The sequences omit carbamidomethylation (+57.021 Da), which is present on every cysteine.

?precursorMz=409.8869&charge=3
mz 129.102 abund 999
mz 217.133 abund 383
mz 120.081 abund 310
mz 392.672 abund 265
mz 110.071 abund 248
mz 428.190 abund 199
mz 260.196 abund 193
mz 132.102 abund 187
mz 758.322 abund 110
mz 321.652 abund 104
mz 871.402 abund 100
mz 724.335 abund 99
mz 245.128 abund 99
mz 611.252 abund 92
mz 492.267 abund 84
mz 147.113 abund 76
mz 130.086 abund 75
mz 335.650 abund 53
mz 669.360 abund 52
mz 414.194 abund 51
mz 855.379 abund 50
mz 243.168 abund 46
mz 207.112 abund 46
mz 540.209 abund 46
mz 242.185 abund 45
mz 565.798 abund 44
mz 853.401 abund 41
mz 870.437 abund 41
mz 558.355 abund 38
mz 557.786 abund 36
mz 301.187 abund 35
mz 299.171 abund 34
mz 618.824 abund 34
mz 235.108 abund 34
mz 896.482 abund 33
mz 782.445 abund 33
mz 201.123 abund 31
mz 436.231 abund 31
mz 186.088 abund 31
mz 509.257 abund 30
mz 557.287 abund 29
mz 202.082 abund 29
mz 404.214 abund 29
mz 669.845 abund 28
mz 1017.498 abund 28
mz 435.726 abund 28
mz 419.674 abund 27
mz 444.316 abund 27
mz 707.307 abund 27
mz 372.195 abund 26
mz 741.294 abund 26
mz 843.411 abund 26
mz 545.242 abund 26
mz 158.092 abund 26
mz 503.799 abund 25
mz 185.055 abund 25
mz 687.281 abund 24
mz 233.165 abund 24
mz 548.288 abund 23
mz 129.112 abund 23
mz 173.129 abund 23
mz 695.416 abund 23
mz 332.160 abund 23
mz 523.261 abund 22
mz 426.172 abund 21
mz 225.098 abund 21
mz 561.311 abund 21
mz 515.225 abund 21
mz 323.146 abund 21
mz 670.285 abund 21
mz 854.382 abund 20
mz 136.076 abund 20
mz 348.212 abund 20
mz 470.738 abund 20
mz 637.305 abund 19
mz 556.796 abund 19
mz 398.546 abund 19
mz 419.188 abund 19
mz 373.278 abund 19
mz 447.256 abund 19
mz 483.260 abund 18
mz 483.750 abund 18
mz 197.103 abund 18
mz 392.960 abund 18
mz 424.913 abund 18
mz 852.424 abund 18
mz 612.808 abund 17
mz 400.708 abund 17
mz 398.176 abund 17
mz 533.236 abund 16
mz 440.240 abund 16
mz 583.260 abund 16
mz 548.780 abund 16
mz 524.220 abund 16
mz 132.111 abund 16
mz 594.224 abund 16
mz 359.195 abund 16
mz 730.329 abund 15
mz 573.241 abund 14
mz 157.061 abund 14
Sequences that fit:
1. PFSNSHNALKL - 99%
PTMs: none
Molecular formula: C55H86N16O16
Calculated mass: 1226.6408 Da
Mass error: -1.5 ppm
Protein match: Creatine kinase B-type (CKB, P12277)
Residues: 2-12
Explained peaks:
y1 132.102
y2 260.196
y3 373.278
y4 444.316
y5 558.355
y6 695.416
y6 2+ 348.212
y7 782.445
y8 896.482
y9 2+ 492.267
y10 2+ 565.798
b2 245.128
b3 332.160
b5 533.236
b6 670.285
b6 2+ 335.650
b7 2+ 392.672
b8 855.379
b8 2+ 428.190
b10 2+ 548.780
y2-H2O 242.185
y2-NH3 243.168
y8-NH3 2+ 440.240
y9-H2O 2+ 483.260
y9-NH3 2+ 483.750
y10-H2O 2+ 556.796
y10-NH3 2+ 557.287
b5-H2O 515.225
b8-H2O 2+ 419.188
b8-NH3 2+ 419.674
a2 217.133
p-NH3 3+ 404.214
int. NA-CO 158.092
int. NA 186.088
int. SH-CO 197.103
int. SN 202.082
int. FS-CO 207.112
int. SH 225.098
int. FS 235.108
int. NAL 299.171
int. HNA 323.146
int. SNSH 426.172
int. HNAL 436.231
imm. H 110.071
imm. F 120.081
y10-NH3 2+ M+1 557.786

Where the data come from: In terms of species, the sample is from Homo sapiens. Experimental condition: material: brain; extract: sarkosyl-insoluble fraction; method: label-free LC-MS/MS, Q Exactive Plus. Enzyme used for proteolysis: trypsin. Fragmentation mode: HCD.